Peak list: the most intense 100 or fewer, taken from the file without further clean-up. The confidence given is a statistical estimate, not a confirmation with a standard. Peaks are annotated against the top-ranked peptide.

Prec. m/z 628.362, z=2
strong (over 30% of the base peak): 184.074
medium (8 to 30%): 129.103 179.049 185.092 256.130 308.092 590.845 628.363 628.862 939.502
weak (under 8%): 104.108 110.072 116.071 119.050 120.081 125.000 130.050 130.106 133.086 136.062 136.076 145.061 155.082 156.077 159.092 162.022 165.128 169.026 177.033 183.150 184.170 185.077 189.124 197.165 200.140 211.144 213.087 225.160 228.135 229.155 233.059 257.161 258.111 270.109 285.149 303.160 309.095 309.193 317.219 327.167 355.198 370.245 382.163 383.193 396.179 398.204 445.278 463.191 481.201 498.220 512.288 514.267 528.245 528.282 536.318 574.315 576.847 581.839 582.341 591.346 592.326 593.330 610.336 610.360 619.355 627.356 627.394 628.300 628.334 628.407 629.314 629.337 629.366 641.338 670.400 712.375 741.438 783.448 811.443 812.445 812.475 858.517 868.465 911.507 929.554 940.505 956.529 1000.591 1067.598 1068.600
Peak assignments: y2 +LG at 189.12, y3 +K at 317.22, y5 +GA at 445.28, y9 at 858.52, y10 +A at 929.55, y11 +A at 1000.59, y12++ +A at 536.32, b2 +[+42.0106]-AA at 185.09, b3 +A at 256.13, b4 +A at 327.17, b5 +A at 398.20, b7 +SR at 641.34, b8 +A at 712.38, b9 +V at 811.44, b10 +G at 868.47, b11 +A at 939.50, b12 +K at 1067.60, b13++ +L at 590.85, y4-H2O at 370.25, b13-H2O++ at 581.84, a3 at 228.14, a9 at 783.45, a11 at 911.51, p-H2O++ at 619.36, p++ at 628.36, internal-GAK at 257.16, b13-H2O++ isotope at 582.34, b13++ isotope at 591.35, p++ isotope at 628.86, p++ 2nd isotope at 629.37, b9 isotope at 812.45, b11 isotope at 940.51, b12 isotope at 1068.60
Top hit: [+42.0106]-AAAAASRAVGAKLG, 99%
Modified residues: acetylation on the N-terminus
Theoretical neutral mass: 1254.7044 Da
Intensity explained: 31%
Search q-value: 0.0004
Protein's organism: Mus musculus
Observed mass: 1254.709 Da

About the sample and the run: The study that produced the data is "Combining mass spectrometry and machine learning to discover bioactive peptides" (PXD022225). Sampled organism(s): Mus musculus. No enzymatic digestion preceded the measurement of these peptides. The experiment used HCD for fragmentation.